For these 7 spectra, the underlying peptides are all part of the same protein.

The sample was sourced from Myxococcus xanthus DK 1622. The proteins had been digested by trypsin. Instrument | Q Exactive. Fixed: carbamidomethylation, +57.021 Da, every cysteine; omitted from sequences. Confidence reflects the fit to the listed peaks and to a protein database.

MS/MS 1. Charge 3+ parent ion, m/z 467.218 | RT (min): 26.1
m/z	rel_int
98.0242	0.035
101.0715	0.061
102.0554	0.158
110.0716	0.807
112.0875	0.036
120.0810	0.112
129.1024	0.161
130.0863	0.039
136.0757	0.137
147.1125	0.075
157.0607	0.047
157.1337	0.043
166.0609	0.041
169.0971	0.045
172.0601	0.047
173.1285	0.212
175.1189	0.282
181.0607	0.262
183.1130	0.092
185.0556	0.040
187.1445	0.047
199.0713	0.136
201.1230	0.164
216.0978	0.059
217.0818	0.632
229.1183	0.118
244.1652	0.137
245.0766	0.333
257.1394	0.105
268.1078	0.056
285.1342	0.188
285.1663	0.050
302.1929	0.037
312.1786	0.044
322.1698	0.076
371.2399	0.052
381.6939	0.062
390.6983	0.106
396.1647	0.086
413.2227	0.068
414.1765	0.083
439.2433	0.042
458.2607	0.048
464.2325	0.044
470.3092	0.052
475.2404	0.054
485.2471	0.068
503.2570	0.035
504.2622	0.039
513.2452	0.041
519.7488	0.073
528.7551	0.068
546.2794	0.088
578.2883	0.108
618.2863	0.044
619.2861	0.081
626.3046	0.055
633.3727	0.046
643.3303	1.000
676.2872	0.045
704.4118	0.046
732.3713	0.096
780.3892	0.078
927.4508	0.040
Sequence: DEVEFHPAYHR
Est. probability: 0.99
Alternatives: none
Fragment ions: y5 643.3303 | imm H 110.0716 | a2 217.0818 | b2 245.0766 | y1 175.1189 | internal-FH 285.1342 | internal-EV-CO 201.1230 | imm E 102.0554 | imm Y 136.0757 | internal-EV 229.1183 | imm F 120.0810 | y9²⁺ 578.2883 | y6²⁺ 390.6983 | internal-FH-CO 257.1394 | y4 546.2794 | internal-EFH-H2O 396.1647 | internal-EFH 414.1765 | y6 780.3892 | y5²⁺ 322.1698 | y8-H2O²⁺ 519.7488 | y8²⁺ 528.7551 | y5-NH3 626.3046 | y3 475.2404 | internal-PA 169.0971 | y7²⁺ 464.2325 | y2 312.1786 | internal-VEFH 513.2452 | y7 927.4508 | imm R-NH3 112.0875
Apparently also in the isolation window: QTAYVVPR/2 at m/z 467.26, with y3 371.2399 | y4 470.3092 | y5 633.3727 | y6 704.4118

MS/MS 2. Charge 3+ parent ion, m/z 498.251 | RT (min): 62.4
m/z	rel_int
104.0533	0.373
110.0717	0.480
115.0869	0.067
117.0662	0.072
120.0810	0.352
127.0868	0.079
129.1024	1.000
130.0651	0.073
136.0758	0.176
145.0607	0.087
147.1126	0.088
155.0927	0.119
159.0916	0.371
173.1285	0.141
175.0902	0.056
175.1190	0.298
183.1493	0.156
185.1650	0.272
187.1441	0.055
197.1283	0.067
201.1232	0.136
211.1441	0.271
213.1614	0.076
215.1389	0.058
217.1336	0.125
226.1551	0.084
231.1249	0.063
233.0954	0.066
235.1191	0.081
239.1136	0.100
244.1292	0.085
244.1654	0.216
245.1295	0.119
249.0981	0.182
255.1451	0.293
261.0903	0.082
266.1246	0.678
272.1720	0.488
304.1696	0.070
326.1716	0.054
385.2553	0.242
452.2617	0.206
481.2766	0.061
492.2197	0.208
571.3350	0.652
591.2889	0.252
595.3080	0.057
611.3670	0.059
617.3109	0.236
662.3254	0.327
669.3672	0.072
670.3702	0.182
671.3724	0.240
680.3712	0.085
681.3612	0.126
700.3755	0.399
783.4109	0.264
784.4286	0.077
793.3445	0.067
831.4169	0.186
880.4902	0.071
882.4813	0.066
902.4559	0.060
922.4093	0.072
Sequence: HQPEVAMEWLPR
Est. probability: 0.99
Alternatives: none
Fragment ions: b2 266.1246 | y4 571.3350 | y2 272.1720 | imm H 110.0717 | y5 700.3755 | imm M 104.0533 | imm W 159.0916 | b6 662.3254 | y1 175.1190 | y2-NH3 255.1451 | internal-LP 211.1441 | b5 591.2889 | y3 385.2553 | b4 492.2197 | y6 831.4169 | b2-NH3 249.0981 | internal-LP-CO 183.1493 | internal-ME 261.0903 | b8 922.4093 | internal-ME-CO 233.0954 | y7 902.4559 | internal-PEV 326.1716

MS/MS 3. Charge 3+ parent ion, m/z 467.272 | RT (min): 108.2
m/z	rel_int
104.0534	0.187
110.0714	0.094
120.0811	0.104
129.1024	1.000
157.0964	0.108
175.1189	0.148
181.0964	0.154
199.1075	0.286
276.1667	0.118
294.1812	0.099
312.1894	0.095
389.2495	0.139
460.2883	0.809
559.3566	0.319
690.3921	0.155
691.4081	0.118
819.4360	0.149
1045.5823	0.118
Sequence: GVPTILEMVALTR
Est. probability: 0.99
Alternatives: none
Fragment ions: a2 129.1024 | y4 460.2883 | y5 559.3566 | internal-PT 199.1075 | imm M 104.0534 | y6 690.3921 | internal-PT-H2O 181.0964 | y7 819.4360 | y1 175.1189 | y3 389.2495 | y2 276.1667 | b2 157.0964 | internal-PTI-H2O 294.1812 | internal-PTI 312.1894

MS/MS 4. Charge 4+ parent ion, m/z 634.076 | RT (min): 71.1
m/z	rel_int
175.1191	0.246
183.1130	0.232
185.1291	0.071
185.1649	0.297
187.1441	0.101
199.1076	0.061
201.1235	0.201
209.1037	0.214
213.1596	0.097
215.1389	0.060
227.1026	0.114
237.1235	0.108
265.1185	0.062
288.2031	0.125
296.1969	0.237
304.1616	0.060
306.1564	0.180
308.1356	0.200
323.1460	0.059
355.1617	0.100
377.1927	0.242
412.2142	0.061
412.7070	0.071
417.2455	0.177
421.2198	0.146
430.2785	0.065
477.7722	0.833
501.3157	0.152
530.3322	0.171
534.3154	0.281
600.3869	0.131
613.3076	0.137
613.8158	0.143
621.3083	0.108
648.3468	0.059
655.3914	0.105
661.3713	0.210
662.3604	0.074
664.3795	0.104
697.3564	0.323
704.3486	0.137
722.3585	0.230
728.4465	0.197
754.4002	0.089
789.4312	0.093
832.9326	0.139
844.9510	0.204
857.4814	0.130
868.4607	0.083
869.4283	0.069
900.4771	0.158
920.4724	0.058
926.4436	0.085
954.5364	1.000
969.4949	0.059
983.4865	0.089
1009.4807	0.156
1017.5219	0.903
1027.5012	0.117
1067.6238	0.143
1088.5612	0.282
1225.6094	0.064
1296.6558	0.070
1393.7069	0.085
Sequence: LGGAHGQTFGTLPAHAPMQMLIER
Est. probability: 0.99
Alternatives: none
Fragment ions: y8 1017.5219 | y12²⁺ 697.3564 | y9 1088.5612 | y1 175.1191 | internal-PAHA 377.1927 | b8 722.3585 | y5 661.3713 | internal-PAH 306.1564 | y3 417.2455 | y4 530.3322 | b11-H2O 1009.4807 | y15²⁺ 832.9326 | b8-H2O 704.3486 | y10²⁺ 613.3076 | b11 1027.5012 | b7 621.3083 | y6 789.4312 | b10 926.4436 | y12 1393.7069 | y11 1296.6558 | b9 869.4283 | y10 1225.6094 | y2 304.1616 | internal-HGQ 323.1460 | y7 920.4724

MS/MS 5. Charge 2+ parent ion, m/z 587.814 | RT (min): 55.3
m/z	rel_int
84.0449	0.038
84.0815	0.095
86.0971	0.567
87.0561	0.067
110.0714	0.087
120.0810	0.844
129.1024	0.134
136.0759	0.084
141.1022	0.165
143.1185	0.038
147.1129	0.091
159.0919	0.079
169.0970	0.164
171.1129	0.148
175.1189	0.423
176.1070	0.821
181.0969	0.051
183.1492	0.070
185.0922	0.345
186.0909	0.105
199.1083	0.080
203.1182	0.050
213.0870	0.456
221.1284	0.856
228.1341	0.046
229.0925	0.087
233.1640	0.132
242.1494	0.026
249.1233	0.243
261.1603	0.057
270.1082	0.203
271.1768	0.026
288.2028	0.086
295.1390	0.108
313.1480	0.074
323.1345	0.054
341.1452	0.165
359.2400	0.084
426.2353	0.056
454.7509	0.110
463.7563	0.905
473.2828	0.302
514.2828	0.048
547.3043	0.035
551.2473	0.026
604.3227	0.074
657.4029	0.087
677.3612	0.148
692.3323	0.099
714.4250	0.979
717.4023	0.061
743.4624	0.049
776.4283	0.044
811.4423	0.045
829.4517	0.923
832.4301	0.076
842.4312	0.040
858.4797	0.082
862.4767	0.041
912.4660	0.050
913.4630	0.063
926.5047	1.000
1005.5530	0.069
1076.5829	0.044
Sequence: FTPDGALNAIR
Est. probability: 0.99
Alternatives: none
Fragment ions: y9 926.5047 | y7 714.4250 | y8 829.4517 | y9²⁺ 463.7563 | a2 221.1284 | imm F 120.0810 | imm L/I 86.0971 | internal-PD 213.0870 | y1 175.1189 | internal-PD-CO 185.0922 | y4 473.2828 | b2 249.1233 | internal-PDG 270.1082 | internal-PDGA 341.1452 | internal-TP-CO 171.1129 | y9-H2O²⁺ 454.7509 | y6 657.4029 | y2 288.2028 | y3 359.2400 | internal-TP 199.1083 | imm N 87.0561 | internal-TP-H2O 181.0969 | y10²⁺ 514.2828 | internal-LN 228.1341 | y8-H2O 811.4423 | y2-NH3 271.1768 | internal-GAL 242.1494

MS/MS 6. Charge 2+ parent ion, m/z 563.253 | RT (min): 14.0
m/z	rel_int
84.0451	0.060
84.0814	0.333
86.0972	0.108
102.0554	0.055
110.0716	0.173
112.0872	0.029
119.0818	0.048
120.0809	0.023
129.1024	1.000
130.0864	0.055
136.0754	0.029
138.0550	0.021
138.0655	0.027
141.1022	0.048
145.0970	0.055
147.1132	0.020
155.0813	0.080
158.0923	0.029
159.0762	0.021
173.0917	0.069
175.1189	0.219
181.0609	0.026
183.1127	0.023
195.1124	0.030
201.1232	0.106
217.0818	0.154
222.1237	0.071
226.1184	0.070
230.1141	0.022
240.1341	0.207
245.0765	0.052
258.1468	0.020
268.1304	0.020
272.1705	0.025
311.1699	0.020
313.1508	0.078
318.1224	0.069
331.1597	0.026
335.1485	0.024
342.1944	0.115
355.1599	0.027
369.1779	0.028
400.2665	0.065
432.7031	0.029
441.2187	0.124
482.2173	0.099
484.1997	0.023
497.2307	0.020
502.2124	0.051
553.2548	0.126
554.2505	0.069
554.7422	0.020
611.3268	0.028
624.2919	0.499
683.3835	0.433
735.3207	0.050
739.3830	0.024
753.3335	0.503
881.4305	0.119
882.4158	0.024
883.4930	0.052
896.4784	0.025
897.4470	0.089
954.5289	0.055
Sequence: DEKEAAFCR
Est. probability: 0.99
Alternatives: none
Fragment ions: y6 753.3335 | y5 624.2919 | imm K-NH3 84.0814 | y1 175.1189 | a2 217.0818 | y4 553.2548 | y7²⁺ 441.2187 | y7 881.4305 | y3 482.2173 | y2-NH3 318.1224 | p-H2O²⁺ 554.2505 | imm E-H2O 84.0451 | imm E 102.0554 | b2 245.0765 | b4 502.2124 | y6-H2O 735.3207 | imm R-NH3 112.0872 | y1-NH3 158.0923 | y7-NH3²⁺ 432.7031 | b3-H2O 355.1599 | y2 335.1485 | b4-H2O 484.1997 | imm F 120.0809 | y8-NH3²⁺ 497.2307 | p-NH3²⁺ 554.7422
Apparently also in the isolation window: ATASLPADKPR/2 at m/z 563.81, with b2 173.0917 | y2 272.1705 | b4 331.1597 | y3 400.2665 | y6 683.3835 | y8 883.4930

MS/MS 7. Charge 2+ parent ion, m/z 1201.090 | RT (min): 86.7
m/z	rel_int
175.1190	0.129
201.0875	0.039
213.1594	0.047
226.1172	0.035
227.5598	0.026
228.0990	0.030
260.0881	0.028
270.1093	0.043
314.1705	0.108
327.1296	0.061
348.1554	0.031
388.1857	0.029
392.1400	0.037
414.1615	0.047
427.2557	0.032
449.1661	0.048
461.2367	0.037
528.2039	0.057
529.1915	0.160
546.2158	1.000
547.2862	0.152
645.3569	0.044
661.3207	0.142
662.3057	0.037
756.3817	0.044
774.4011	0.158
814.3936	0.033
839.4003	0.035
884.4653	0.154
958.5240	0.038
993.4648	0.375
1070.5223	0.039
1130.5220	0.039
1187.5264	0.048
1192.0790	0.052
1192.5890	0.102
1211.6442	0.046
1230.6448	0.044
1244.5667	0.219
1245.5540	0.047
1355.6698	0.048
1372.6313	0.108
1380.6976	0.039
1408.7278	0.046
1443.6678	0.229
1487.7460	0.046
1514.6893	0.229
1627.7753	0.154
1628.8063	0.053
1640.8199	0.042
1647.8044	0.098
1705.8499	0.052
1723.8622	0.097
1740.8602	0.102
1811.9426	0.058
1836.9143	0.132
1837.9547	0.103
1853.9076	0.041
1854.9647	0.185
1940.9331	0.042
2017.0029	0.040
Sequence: EALFAELLAAQGGHPAYDEATAR
Est. probability: 0.99
Alternatives: none
Fragment ions: y9 993.4648 | y14 1443.6678 | y15 1514.6893 | y12 1244.5667 | b7 774.4011 | y16 1627.7753 | y5 547.2862 | b6 661.3207 | b18-H2O 1836.9143 | y1 175.1190 | y13 1372.6313 | b3 314.1705 | y17 1740.8602 | p-NH3²⁺ 1192.5890 | y17-NH3 1723.8622 | p-H2O²⁺ 1192.0790 | y11 1187.5264 | b14 1408.7278 | b15-H2O 1487.7460 | b7-H2O 756.3817 | y19 1940.9331 | b2 201.0875 | y10 1130.5220 | b9 958.5240 | b4 461.2367 | y6 662.3057 | y16²⁺ 814.3936 | internal-AELL 427.2557 | internal-FAE 348.1554

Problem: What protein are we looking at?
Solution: Acyl-CoA dehydrogenase (MXAN_7311, Q1CVZ9).

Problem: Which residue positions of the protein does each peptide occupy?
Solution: DEVEFHPAYHR (86-96), HQPEVAMEWLPR (153-164), FTPDGALNAIR (253-263), GVPTILEMVALTR (297-309), DEKEAAFCR (378-386), EALFAELLAAQGGHPAYDEATAR (458-480), LGGAHGQTFGTLPAHAPMQMLIER (528-551).

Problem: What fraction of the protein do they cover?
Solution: Residues covered: 103; residues in the protein: 558; coverage: 18%.